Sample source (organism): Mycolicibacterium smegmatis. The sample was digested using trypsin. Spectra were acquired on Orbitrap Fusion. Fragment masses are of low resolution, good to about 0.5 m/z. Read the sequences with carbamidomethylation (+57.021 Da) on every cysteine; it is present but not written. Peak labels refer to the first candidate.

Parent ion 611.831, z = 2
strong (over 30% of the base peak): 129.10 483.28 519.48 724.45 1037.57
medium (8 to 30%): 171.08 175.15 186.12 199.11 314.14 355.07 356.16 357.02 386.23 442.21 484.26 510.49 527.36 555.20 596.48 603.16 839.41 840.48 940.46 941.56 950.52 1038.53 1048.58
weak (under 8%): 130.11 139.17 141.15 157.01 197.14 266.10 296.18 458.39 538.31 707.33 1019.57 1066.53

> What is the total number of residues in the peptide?
Length: 12 residues.

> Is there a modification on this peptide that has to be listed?
None.

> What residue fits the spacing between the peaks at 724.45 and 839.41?
A residue mass of 115.03, that of aspartate (D), matches the observed gap of 114.96.

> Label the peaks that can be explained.
175.15 y1, 386.23 y4, 483.28 y5, 596.48 y6, 724.45 y7, 839.41 y8, 940.46 y9, 1037.57 y10, 519.48 y10++, 186.12 b2, 314.14 b6++, 1048.58 b11, 157.01 y1-H2O, 707.33 y7-NH3, 1019.57 y10-H2O, 510.49 y10-H2O++, 266.10 b3-NH3, 603.16 precursor-H2O++, 484.26 y5 isotope, 840.48 y8 isotope, 941.56 y9 isotope, 1038.53 y10 isotope

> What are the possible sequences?
GKPTDQLPGPGR [firm]

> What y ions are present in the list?
y1, y4, y5, y6, y7, y8, y9 and y10.